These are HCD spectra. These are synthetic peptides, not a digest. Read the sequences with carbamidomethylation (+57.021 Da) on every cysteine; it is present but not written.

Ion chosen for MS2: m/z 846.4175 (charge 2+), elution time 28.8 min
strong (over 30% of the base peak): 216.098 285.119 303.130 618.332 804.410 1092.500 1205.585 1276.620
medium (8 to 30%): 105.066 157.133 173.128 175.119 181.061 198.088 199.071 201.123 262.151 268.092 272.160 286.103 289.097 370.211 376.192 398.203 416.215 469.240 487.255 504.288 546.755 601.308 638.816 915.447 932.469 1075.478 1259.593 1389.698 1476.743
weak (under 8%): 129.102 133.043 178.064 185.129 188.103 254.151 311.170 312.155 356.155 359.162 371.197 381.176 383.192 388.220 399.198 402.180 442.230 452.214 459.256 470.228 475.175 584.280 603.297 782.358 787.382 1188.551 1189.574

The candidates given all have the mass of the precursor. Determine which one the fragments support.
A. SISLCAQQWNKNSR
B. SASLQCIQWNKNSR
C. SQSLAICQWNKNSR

C, that is, SQSLAICQWNKNSR. The b and y ions that match come to 9 for A, 11 for B and 20 for C.

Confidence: almost certain, 99%
Peak annotations:
175.119 y(1)
262.151 y(2)
376.192 y(3)
504.288 y(4)
618.332 y(5)
804.410 y(6)
932.469 y(7)
1092.500 y(8)
546.755 y(8)(2+)
1205.585 y(9)
603.297 y(9)(2+)
1276.620 y(10)
638.816 y(10)(2+)
1389.698 y(11)
1476.743 y(12)
216.098 b(2)
303.130 b(3)
416.215 b(4)
487.255 b(5)
1188.551 b(10)
601.308 y(5)-NH3
787.382 y(6)-NH3
915.447 y(7)-NH3
1075.478 y(8)-NH3
1259.593 y(10)-NH3
198.088 b(2)-H2O
199.071 b(2)-NH3
285.119 b(3)-H2O
286.103 b(3)-NH3
398.203 b(4)-H2O
469.240 b(5)-H2O
470.228 b(5)-NH3
188.103 a(2)
388.220 a(4)
459.256 a(5)
157.133 internal LA-CO
173.128 internal SL-CO
185.129 internal LA
201.123 internal SL
254.151 internal SLA-H2O
272.160 internal SLA
289.097 internal CQ
402.180 internal ICQ
475.175 internal CQW
133.043 C(cam) immonium